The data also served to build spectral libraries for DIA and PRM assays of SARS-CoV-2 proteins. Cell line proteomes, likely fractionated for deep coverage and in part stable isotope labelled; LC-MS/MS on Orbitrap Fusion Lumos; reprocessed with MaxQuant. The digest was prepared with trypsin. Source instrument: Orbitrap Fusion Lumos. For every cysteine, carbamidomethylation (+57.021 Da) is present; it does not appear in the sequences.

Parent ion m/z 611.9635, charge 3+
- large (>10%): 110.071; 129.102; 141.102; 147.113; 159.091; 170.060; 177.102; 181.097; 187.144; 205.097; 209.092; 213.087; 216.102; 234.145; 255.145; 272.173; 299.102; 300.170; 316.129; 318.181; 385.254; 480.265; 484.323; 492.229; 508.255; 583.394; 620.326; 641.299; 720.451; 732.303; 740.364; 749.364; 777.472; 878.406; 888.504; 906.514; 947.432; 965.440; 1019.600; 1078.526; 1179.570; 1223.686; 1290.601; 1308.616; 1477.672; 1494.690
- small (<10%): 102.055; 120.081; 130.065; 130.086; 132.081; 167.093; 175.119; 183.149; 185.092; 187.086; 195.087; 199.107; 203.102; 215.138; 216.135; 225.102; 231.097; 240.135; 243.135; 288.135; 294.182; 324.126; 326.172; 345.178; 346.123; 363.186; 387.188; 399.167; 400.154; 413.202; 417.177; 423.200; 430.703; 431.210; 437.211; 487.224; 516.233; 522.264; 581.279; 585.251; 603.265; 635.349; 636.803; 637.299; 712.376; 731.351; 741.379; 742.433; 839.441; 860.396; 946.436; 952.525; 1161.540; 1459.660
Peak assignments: 147.113 = y1, 234.145 = y2, 363.186 = y3, 492.229 = y4, 620.326 = y5, 749.364 = y6, 878.406 = y7, 965.440 = y8, 1078.526 = y9, 1179.570 = y10, 1308.616 = y11, 1494.690 = y12, 129.102 = y1-H2O, 130.086 = y1-NH3, 216.135 = y2-H2O, 345.178 = y3-H2O, 731.351 = y6-H2O, 860.396 = y7-H2O, 430.703 = y7-H2O++, 947.432 = y8-H2O, 581.279 = y10-H2O++, 1290.601 = y11-H2O, 1477.672 = y12-NH3, 209.092 = b2-H2O, 508.255 = b4-H2O, 637.299 = b5-H2O, 102.055 = a1, 199.107 = a2, 346.123 = int. SEE, 387.188 = int. EEK, 399.167 = int. WET-H2O, 417.177 = int. WET, 431.210 = int. ETLS, 516.233 = int. EEKE, 159.091 = Imm-W
Best hit: EPIWETLSEEKEESK
Estimated probability: 99%
Formula: C80H124N18O31 | Precursor error: +0.4 ppm | Explained intensity: 41% | Measured neutral mass: 1832.869 Da | Residues whose order the peaks leave open: E1-I3